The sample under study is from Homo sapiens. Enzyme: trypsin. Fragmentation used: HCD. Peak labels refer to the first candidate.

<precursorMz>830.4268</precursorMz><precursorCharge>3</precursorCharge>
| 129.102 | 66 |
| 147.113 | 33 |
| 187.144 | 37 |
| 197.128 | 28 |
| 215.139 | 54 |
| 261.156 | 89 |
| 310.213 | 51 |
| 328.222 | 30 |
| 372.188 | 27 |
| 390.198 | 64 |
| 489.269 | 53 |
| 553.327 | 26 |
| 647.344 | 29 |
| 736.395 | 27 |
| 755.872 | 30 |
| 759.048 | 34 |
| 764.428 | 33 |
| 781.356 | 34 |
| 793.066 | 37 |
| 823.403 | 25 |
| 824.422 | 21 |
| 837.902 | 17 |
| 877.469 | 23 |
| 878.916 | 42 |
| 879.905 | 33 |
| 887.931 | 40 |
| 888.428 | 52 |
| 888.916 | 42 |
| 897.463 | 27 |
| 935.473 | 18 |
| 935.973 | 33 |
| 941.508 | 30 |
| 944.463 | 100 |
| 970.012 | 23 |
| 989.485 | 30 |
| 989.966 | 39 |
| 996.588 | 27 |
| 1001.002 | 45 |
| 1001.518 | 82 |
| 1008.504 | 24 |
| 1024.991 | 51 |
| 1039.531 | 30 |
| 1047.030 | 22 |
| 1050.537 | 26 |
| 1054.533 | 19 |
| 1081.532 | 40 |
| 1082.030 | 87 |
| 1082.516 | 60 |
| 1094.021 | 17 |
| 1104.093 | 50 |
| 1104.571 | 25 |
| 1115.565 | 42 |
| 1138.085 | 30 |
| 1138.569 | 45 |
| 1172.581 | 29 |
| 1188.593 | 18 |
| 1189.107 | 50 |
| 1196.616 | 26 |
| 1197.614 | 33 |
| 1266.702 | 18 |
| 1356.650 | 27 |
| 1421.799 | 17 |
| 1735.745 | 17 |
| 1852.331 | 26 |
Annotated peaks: [(944.463, "b16^2"), (261.156, "y2"), (1082.030, "y18^2 isotope"), (129.102, "y1-18"), (390.198, "y3"), (215.139, "b2"), (489.269, "y4"), (888.428, "b15^2 isotope"), (1024.991, "y17^2"), (310.213, "b3-18"), (1001.002, "b17^2"), (878.916, "b15-18^2"), (1081.532, "y18^2"), (887.931, "b15^2"), (187.144, "a2"), (759.048, "y19^3"), (1197.614, "y10 isotope"), (935.973, "b16-18^2 isotope"), (147.113, "y1"), (989.485, "y16^2"), (755.872, "b13^2"), (328.222, "b3"), (1138.085, "y19^2"), (647.344, "b11^2"), (197.128, "b2-18"), (372.188, "y3-18"), (996.588, "b9"), (1356.650, "y11"), (1196.616, "y10"), (1050.537, "b18^2"), (824.422, "precursor-18^3"), (1188.593, "y20^2"), (935.473, "b16-18^2")]
Candidate peptides:
  LTILAARQEHC[+57.0215]GC[+57.0215]YTLLVENK	almost certain, 99%
PTMs: carbamidomethylation on C11 and carbamidomethylation on C13
Elemental formula: C107H177N31O33S2
Calculated mass: 2488.2566 Da
Mass error: +0.8 ppm
Explained intensity: 58%
Backbone bonds with an ion: 15 of 20
From protein: Myosin light chain kinase, smooth muscle (MYLK, Q15746)
Protein's organism: Homo sapiens